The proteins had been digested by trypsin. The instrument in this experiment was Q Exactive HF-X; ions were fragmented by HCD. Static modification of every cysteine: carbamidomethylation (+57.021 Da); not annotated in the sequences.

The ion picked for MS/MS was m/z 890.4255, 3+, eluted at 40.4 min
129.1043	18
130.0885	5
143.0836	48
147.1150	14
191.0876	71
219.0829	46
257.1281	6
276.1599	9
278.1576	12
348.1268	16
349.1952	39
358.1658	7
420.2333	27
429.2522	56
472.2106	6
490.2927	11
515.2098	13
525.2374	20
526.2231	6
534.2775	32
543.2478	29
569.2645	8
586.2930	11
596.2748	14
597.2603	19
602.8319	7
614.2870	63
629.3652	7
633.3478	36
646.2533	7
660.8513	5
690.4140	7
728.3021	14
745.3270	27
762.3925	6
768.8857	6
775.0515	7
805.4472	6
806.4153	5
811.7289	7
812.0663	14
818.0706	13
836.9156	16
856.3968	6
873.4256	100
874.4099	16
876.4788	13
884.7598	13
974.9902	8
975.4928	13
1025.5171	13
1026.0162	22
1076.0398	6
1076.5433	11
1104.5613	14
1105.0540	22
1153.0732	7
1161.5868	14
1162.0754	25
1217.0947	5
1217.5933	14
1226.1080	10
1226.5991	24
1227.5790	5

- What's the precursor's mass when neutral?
  2668.255 Da, i.e. (m/z − 1.00728) × 3.

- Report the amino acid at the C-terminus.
  K = lysine.

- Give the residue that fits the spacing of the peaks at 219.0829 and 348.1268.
  The gap equals 129.0439 and corresponds to glutamate (E), which has a residue mass of 129.0426.

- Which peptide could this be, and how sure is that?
  * SMENGTTYLHTDDAEKADTVTLEK - 99%

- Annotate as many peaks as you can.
  y1 (147.1150) | y2 (276.1599) | y4 (490.2927) | y6 (690.4140) | y7 (805.4472) | y8 (876.4788) | y11++ (602.8319) | y15++ (836.9156) | y17++ (974.9902) | y18++ (1025.5171) | y19++ (1076.0398) | y20++ (1104.5613) | b2 (219.0829) | b3 (348.1268) | y1-H2O (129.1043) | y1-NH3 (130.0885) | y22-H2O++ (1217.0947) | y22-NH3++ (1217.5933) | a2 (191.0876) | y17++ isotope (975.4928) | y18++ isotope (1026.0162) | y19++ isotope (1076.5433) | y20++ isotope (1105.0540)

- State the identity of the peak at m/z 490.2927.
  The peak at m/z 490.2927 comes from y4, that is, the last 4 residues (TLEK), charge 1+.